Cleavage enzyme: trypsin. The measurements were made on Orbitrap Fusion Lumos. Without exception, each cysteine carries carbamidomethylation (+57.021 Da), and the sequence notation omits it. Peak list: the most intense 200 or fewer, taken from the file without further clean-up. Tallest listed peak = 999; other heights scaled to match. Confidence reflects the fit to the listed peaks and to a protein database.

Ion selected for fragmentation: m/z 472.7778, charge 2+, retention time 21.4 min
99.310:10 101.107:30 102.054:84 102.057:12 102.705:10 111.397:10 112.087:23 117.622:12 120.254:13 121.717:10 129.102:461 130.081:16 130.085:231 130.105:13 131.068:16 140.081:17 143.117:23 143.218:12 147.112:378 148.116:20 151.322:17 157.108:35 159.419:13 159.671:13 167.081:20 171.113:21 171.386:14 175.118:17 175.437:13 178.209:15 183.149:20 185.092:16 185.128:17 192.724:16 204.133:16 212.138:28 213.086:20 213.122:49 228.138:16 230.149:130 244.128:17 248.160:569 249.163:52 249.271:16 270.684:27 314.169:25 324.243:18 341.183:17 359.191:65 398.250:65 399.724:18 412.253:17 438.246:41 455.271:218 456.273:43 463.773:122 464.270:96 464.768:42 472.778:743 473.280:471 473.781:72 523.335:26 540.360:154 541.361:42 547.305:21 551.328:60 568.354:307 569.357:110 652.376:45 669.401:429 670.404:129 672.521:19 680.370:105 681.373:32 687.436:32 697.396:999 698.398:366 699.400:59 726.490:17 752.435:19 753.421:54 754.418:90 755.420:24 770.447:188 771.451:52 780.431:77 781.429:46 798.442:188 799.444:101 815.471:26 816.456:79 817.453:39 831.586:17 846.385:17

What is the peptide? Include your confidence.
RIQGLETK - 0.99

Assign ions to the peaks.
101.11 is Imm-K; 102.05 is Imm-E; 112.09 is Imm-R-NH3; 129.10 is y1-H2O; 130.09 is y1-NH3; 130.11 is y1-H2O 13C; 143.12 is internal-GL-CO; 147.11 is y1; 148.12 is y1 13C; 171.11 is internal-GL; 228.14 is b4^2+; 230.15 is y2-H2O; 248.16 is y2; 249.16 is y2 13C; 359.19 is y3-H2O; 398.25 is b3; 399.72 is b7^2+; 412.25 is internal-IQGL; 438.25 is b4-NH3; 455.27 is b4; 456.27 is b4 13C; 463.77 is parent-H2O^2+; 472.78 is parent^2+; 473.28 is parent^2+ 13C; 473.78 is parent^2+ 13C2; 540.36 is a5; 541.36 is a5 13C; 547.31 is y5; 551.33 is b5-NH3; 568.35 is b5; 569.36 is b5 13C; 669.40 is a6; 670.40 is a6 13C; 680.37 is b6-NH3; 681.37 is b6-NH3 13C; 697.40 is b6; 698.40 is b6 13C; 699.40 is b6 13C2; 770.45 is a7; 771.45 is a7 13C; 780.43 is b7-H2O; 781.43 is b7-H2O 13C; 798.44 is b7; 799.44 is b7 13C

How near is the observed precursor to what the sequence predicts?
theoretical_mz=472.7798; error=-4.3 ppm.

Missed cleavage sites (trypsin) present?
Cleavage was missed after R1, for a total of 1.

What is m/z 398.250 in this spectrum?
m/z 398.250 corresponds to b3, i.e. the first 3 residues (RIQ), charge 1+.

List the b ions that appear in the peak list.
b3, b4, b5, b6 and b7.